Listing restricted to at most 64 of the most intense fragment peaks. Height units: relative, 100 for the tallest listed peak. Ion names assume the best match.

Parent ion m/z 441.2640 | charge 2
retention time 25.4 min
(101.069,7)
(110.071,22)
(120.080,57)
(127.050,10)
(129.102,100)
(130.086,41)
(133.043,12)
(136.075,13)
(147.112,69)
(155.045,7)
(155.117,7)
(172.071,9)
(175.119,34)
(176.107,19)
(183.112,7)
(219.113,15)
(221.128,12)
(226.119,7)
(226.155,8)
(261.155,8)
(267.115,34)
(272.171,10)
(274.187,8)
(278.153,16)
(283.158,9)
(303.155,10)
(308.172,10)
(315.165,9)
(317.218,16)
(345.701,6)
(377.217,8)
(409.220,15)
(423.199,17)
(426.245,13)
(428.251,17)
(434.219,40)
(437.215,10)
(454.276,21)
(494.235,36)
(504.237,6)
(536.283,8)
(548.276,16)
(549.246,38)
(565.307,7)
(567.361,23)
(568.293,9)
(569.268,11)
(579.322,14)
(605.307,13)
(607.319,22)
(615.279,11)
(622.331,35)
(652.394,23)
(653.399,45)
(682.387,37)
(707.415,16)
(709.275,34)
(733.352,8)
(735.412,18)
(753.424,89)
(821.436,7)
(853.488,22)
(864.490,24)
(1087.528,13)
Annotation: 147.11 is y1, 317.22 is y3, 454.28 is y4, 567.36 is y5, 682.39 is y6, 753.42 is y7, 377.22 is y7++, 315.17 is b3, 428.25 is b4, 565.31 is b5, 283.16 is b5++, 622.33 is b6, 735.41 is b7, 129.10 is y1-H2O, 130.09 is y1-NH3, 183.11 is b2-NH3, 548.28 is b5-NH3, 605.31 is b6-NH3, 303.16 is b6-NH3++, 707.42 is a7, 308.17 is int LHG, 423.20 is int DLHG, 437.22 is int ADLH, 110.07 is immonium H
Ranked matches:
#1 KADLHGIK: 0.99
PTMs: none; Calculated monoisotopic mass: 880.5131 Da; Backbone bonds with an ion: 7 of 7; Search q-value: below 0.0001; Source protein: EF-hand domain-containing protein (g.12149, A0A1B6FKV5); Neutral mass: 880.513 Da; Order not shown by the fragments: none

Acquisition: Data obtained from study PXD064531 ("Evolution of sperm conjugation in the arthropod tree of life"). Sample details: organism: Cuerna striata; material: spermatostyles (pooled from several males); extract: SDS-PAGE gel slice, in-gel tryptic digest; fraction: gel slice 4. Protein cleavage by trypsin. Note that the instrument was Orbitrap Fusion Lumos.